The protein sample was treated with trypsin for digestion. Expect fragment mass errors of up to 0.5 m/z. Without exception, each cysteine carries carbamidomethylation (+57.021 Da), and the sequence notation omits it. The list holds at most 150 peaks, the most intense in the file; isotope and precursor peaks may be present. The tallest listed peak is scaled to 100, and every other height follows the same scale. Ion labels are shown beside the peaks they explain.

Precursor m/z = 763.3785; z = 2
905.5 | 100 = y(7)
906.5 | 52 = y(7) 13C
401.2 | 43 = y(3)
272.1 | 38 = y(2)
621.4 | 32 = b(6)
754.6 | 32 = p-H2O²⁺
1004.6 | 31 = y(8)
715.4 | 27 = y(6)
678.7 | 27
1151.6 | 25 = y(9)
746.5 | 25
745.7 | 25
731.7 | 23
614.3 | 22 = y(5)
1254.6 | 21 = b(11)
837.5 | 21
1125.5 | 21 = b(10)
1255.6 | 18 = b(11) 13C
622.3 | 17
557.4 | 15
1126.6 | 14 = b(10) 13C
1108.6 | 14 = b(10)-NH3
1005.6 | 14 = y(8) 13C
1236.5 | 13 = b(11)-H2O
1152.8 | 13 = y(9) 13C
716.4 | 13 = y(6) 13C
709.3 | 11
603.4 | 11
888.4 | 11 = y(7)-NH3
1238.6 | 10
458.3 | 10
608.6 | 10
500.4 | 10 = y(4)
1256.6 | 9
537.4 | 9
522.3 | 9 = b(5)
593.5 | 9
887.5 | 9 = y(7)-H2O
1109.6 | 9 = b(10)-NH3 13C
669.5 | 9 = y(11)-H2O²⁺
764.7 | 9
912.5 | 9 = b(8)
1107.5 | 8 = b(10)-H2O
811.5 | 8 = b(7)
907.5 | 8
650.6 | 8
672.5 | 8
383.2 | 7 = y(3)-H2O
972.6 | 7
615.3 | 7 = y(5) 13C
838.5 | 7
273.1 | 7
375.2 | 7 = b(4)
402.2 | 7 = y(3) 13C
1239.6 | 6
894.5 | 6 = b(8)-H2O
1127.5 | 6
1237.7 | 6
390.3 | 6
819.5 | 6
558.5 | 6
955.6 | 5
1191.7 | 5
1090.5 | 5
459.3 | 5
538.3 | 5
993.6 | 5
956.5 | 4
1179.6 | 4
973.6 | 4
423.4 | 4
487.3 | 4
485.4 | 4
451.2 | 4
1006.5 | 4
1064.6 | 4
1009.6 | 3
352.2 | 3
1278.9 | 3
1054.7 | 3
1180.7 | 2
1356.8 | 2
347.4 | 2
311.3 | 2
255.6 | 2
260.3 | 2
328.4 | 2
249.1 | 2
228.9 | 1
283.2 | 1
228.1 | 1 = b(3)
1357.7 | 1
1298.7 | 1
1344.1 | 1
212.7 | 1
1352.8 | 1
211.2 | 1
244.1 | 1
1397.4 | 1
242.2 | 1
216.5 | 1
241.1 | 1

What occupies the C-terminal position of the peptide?
R, that is, arginine.

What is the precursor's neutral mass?
With 1.00728 as the proton mass, (m/z − 1.00728) × 2 = 1524.742 Da.

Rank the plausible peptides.
#1 GLGM[Oxidation]FVW[Trp->Kynurenin]TNVEPR (90%)

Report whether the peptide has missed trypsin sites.
Missed sites: 0.

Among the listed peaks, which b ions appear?
b3, b4, b5, b6, b7, b8, b10 and b11.